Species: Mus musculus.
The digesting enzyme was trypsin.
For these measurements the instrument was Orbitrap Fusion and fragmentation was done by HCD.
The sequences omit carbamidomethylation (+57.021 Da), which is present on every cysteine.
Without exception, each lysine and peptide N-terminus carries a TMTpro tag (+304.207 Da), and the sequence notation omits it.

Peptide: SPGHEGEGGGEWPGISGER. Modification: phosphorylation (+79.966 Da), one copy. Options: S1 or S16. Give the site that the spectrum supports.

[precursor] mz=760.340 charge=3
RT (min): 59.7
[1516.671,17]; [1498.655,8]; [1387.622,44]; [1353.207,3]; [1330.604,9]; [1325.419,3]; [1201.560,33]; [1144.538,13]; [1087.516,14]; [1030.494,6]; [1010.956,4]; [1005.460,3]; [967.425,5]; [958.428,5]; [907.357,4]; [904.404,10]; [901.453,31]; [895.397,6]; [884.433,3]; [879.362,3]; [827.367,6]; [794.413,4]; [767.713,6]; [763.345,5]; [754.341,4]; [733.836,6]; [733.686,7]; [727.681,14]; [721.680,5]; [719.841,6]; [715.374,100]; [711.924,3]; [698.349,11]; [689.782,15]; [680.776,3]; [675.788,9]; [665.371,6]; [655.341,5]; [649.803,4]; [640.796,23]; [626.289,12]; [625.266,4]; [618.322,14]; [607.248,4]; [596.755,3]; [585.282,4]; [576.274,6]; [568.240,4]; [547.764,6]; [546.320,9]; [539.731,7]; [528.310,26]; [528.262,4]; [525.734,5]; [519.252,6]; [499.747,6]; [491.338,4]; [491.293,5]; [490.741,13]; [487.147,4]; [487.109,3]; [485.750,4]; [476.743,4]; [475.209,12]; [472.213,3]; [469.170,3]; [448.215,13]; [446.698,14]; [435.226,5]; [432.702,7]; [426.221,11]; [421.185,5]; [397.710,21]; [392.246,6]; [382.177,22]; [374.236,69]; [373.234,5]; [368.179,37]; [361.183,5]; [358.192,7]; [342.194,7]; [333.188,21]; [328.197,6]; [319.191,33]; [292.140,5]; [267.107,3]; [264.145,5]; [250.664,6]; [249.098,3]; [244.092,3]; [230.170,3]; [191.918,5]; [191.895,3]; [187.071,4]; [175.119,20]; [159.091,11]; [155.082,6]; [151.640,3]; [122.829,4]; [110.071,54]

The modification is assigned to S1: S[Phospho]PGHEGEGGGEWPGISGER. Compatible with y_7 at 715.374, y_12 at 1201.560 and y_14 at 1387.622: S1. Not compatible: S16.

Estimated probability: 0.99
Fragment annotation: 110.071 = H immonium, 155.082 = internal PG, 159.091 = W immonium, 175.119 = y_1, 187.071 = internal EG, 244.092 = internal GEG, 249.098 = internal HE-H2O, 267.107 = internal HE, 292.140 = internal PGH, 333.188 = b_4-H3PO4^2, 358.192 = y_7^2, 361.183 = y_3, 382.177 = b_4^2, 397.710 = b_5-H3PO4^2, 421.185 = internal PGHE, 426.221 = b_6-H3PO4^2, 446.698 = b_5^2, 448.215 = y_4, 472.213 = b_1, 475.209 = b_6^2, 490.741 = b_7-H3PO4^2, 519.252 = b_8-H3PO4^2, 528.310 = b_3-H3PO4, 539.731 = b_7^2, 547.764 = b_9-H3PO4^2, 568.240 = b_8^2, 576.274 = b_10-H3PO4^2, 596.755 = b_9^2, 607.248 = internal PGHEGE, 618.322 = y_6, 625.266 = b_10^2, 626.289 = b_3, 640.796 = b_11-H3PO4^2, 665.371 = b_4-H3PO4, 680.776 = b_11-H2O^2, 689.782 = b_11^2, 698.349 = y_7-NH3, 715.374 = y_7, 727.681 = p-H3PO4^3, 733.836 = b_12-H3PO4^2, 754.341 = p-H2O^3, 763.345 = b_4, 794.413 = b_5-H3PO4, 827.367 = y_16^2, 884.433 = y_8-NH3, 895.397 = y_18-H2O^2, 901.453 = y_8, 904.404 = y_18^2, 1030.494 = y_9, 1087.516 = y_10, 1144.538 = y_11, 1201.560 = y_12, 1330.604 = y_13, 1387.622 = y_14, 1498.655 = y_15-H2O, 1516.671 = y_15